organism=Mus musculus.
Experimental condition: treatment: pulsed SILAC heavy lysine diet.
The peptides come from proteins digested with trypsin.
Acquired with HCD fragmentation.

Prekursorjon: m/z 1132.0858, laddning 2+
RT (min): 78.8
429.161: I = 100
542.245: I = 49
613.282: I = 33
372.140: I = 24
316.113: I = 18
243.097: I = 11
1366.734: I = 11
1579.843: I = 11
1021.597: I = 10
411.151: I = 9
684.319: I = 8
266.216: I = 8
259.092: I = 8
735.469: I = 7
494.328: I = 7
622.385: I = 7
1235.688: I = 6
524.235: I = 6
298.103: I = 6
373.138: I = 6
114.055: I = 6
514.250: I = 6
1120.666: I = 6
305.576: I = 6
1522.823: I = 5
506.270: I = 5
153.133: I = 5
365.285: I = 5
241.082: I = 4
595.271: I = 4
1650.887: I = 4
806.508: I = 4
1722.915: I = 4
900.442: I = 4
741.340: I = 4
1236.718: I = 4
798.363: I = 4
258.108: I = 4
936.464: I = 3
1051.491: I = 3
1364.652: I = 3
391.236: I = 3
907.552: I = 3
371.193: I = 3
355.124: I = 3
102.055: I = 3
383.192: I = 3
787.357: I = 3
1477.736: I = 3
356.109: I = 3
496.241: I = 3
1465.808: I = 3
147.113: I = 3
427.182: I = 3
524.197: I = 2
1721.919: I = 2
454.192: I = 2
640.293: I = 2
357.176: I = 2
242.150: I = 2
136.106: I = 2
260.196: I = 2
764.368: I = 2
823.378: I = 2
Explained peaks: 102.055 Imm-E; 147.113 y1; 260.196 y2; 391.236 y3; 764.368 b14-H2O^2+; 787.357 b7; 900.442 b8
Peptide call: SRDAEEVISQTIDTIVDMIK
Confidence: toss-up, 55%
Other candidates: none in contention